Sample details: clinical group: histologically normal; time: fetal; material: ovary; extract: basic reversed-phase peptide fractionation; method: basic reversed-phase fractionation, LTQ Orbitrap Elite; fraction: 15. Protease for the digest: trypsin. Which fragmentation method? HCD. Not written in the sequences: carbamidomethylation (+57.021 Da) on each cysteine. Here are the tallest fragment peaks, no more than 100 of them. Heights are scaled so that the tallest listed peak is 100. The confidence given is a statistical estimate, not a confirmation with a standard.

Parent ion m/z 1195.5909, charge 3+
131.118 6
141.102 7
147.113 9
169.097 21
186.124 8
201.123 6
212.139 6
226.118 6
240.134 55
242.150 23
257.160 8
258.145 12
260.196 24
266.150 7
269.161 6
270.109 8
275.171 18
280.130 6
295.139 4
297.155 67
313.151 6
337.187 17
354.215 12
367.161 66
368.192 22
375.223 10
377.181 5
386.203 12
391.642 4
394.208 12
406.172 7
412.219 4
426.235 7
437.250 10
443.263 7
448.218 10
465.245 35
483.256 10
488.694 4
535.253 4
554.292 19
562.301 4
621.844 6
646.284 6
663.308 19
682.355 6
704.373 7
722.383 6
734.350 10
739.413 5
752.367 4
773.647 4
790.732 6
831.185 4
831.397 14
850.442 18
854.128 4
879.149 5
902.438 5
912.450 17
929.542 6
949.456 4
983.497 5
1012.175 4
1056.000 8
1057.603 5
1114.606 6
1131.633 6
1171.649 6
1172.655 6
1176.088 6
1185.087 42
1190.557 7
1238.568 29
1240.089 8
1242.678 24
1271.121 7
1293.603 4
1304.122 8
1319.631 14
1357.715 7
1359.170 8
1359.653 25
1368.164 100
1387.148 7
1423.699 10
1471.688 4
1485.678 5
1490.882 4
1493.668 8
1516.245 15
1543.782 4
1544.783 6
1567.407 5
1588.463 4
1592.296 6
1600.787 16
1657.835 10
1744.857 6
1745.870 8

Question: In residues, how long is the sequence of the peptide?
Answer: It contains 38 residues.

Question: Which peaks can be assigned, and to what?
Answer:
  147.113 y1
  260.196 y2
  375.223 y3
  929.542 y8
  1057.603 y10
  1171.649 y12
  1242.678 y13
  621.844 y13 2+
  1357.715 y14
  1543.782 y16
  1744.857 y18
  1185.087 y25 2+
  1271.121 y27 2+
  1319.631 y28 2+
  1368.164 y29 2+
  1516.245 y32 2+
  258.145 b3
  386.203 b4
  483.256 b5
  554.292 b6
  722.383 b8
  850.442 b9
  1176.088 y25-H2O 2+
  1359.170 y29-H2O 2+
  1359.653 y29-NH3 2+
  240.134 b3-H2O
  368.192 b4-H2O
  465.245 b5-H2O
  704.373 b8-H2O
  141.102 int PA-CO
  169.097 int PA
  201.123 int SL
  226.118 int QP
  242.150 int LQ
  266.150 int PAP
  270.109 int PGD
  297.155 int QPA
  337.187 int PAPA
  367.161 int PPGD
  394.208 int QPAP
  426.235 int SLQP
  535.253 int PPGDPA
  562.301 int PAPAQP
  1172.655 y12 13C
  1544.783 y16 13C
  1745.870 y18 13C

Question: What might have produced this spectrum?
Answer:
* GSLQPAPAQPPGDPAAQASVSNGEDAGGGAGRELVDLK | 99%

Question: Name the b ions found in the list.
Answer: b3, b4, b5, b6, b8 and b9.

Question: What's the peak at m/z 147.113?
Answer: The identity of the m/z 147.113 peak is y1: the last residue (K), charge 1+.